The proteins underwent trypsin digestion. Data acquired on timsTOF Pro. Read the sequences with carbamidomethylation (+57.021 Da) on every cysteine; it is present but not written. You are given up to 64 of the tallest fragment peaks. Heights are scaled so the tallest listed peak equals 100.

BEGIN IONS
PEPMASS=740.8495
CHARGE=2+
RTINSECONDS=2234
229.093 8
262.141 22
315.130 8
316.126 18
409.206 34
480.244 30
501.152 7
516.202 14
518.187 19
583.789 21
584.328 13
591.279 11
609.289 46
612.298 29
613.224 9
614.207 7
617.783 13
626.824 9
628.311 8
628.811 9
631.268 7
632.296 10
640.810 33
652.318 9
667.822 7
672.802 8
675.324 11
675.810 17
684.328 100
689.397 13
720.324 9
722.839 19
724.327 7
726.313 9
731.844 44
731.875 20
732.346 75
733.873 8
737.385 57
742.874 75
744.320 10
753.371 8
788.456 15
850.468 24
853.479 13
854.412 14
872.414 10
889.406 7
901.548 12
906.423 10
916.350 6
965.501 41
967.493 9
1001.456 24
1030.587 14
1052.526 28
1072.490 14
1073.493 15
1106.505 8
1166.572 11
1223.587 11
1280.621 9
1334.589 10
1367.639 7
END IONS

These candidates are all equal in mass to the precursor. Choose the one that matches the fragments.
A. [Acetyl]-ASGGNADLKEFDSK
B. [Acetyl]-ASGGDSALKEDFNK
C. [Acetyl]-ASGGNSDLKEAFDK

C, which is [Acetyl]-ASGGNSDLKEAFDK.

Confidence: 99%
Marked peaks: 262.14 -> y2, 409.21 -> y3, 480.24 -> y4, 609.29 -> y5, 737.39 -> y6, 850.47 -> y7, 965.50 -> y8, 1052.53 -> y9, 1166.57 -> y10, 583.79 -> y10++, 1223.59 -> y11, 612.30 -> y11++, 1280.62 -> y12, 640.81 -> y12++, 1367.64 -> y13, 684.33 -> y13++, 315.13 -> b4, 516.20 -> b6, 744.32 -> b8, 872.41 -> b9, 1001.46 -> b10, 1072.49 -> b11, 1334.59 -> b13, 591.28 -> y5-H2O, 632.30 -> y12-NH3++, 675.32 -> y13-H2O++, 675.81 -> y13-NH3++, 613.22 -> b7-H2O, 614.21 -> b7-NH3, 726.31 -> b8-H2O, 854.41 -> b9-H2O, 731.84 -> p-H2O++, 732.35 -> p-NH3++, 229.09 -> internal GGN, 316.13 -> internal SGGN, 1073.49 -> b11 M+1